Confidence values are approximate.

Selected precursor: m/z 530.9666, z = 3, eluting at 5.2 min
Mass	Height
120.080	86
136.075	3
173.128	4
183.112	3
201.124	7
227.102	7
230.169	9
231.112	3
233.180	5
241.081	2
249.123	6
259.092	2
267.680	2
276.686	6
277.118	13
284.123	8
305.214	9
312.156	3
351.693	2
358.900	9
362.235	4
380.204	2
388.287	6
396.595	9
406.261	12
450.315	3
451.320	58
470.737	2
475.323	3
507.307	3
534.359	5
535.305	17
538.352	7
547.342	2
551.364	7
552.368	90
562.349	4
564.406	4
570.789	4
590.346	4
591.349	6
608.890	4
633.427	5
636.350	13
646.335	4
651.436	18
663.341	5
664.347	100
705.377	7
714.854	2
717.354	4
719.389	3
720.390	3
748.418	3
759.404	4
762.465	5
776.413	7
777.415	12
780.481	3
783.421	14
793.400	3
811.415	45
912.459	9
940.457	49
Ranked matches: {"[+304.2071]-TEEFEVTK[+304.2071]": "99%"}
Calculated monoisotopic mass: 1589.8798 Da; Mass error: -1.1 ppm; Share of listed intensity explained: 78%; Bonds covered: 7 of 7; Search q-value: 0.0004; Protein: Myeloid-derived growth factor (MYDGF, Q969H8); Protein's organism: Homo sapiens; Neutral mass: 1589.878 Da; Order taken from the database: none
Annotation:
451.320 → y1
552.368 → y2
276.686 → y2^2
651.436 → y3
780.481 → y4
406.261 → b1
535.305 → b2
664.347 → b3
811.415 → b4
940.457 → b5
534.359 → y2-H2O
267.680 → y2-H2O^2
633.427 → y3-H2O
762.465 → y4-H2O
646.335 → b3-H2O
793.400 → b4-H2O
507.307 → a2
636.350 → a3
783.421 → a4
912.459 → a5
173.128 → int VT-CO
183.112 → int VT-H2O
201.124 → int VT
241.081 → int EE-H2O
249.123 → int EF-CO
259.092 → int EE
277.118 → int EF
120.080 → immonium F
305.214 → cleaved tag

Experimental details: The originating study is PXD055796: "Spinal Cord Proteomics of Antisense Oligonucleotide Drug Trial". The sample material stems from Homo sapiens. The sample: run type: fraction series; material: spinal cord tissue; extract: high-pH reversed-phase peptide fraction; fraction: 57. Digestion was done with trypsin. Which instrument and fragmentation? Orbitrap Astral and HCD.